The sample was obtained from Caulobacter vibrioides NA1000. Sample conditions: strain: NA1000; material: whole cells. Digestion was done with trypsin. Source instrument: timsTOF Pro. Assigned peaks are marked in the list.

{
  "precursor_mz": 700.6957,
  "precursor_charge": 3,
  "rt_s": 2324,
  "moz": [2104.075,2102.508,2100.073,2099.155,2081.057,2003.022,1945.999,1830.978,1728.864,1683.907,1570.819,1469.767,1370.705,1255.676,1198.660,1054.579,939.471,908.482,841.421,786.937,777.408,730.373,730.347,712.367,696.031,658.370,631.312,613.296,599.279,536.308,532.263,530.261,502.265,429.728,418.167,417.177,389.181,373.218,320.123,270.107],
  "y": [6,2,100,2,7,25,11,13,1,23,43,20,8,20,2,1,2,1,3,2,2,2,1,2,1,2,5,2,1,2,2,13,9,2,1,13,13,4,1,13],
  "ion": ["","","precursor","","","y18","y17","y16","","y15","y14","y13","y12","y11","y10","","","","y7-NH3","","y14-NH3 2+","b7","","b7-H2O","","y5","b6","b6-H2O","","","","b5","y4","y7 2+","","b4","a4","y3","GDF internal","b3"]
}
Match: PGDFLTVDGQLVAEREPTR
Probability correct: 0.99
PTMs: none
Theoretical neutral mass: 2099.0647 Da
Error: +0.3 ppm
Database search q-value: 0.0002
Protein match: Pseudouridine synthase (CCNA_00230, A0A0H3C6A3)
Location: 68-86
Species: Caulobacter vibrioides
Order taken from the database: Q10-V12, A13-E14, P17-R19